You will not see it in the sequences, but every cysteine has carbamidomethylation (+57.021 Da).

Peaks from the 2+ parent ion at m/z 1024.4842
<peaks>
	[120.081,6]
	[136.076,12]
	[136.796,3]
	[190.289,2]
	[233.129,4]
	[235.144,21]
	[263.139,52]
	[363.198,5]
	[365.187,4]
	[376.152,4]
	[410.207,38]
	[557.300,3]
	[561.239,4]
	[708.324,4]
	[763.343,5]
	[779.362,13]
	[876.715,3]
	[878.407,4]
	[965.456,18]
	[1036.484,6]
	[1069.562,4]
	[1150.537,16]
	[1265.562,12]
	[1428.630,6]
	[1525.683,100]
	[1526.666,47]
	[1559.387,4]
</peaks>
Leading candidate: YVFLPYDNASVATEDTSR - confident
Modified residues: none
Mass error: +0.2 ppm
Explained intensity: 79%
Cleavages seen: 11 of 17
Protein match: Fatty acid synthase (LOC113498344, A0A7E5W0P0)
Location: 1124-1141
Explained peaks: 1525.683 is y14+ | 263.139 is b2+ | 410.207 is b3+ | 235.144 is a2+ | 965.456 is y9+ | 1150.537 is y11+ | 779.362 is y7+ | 136.076 is imm(Y) | 1265.562 is y12+ | 1428.630 is y13+ | 1036.484 is y10+ | 120.081 is imm(F) | 363.198 is y3+ | 763.343 is y14++ | 708.324 is y6+ | 376.152 is internal PYD

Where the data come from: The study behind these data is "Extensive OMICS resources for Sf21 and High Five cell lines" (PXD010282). Species in the dataset: Spodoptera frugiperda and Trichoplusia ni. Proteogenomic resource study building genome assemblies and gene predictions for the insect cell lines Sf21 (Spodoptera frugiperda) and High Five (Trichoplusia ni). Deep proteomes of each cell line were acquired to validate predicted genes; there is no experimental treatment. Experimental condition: strain: High Five; material: cells; extract: tryptic peptides, high pH reversed-phase prefractionated; method: MaxQuant Andromeda peak list, HCD FTMS. For digestion, trypsin was used. Note that fragments of known charge are reported as if singly charged.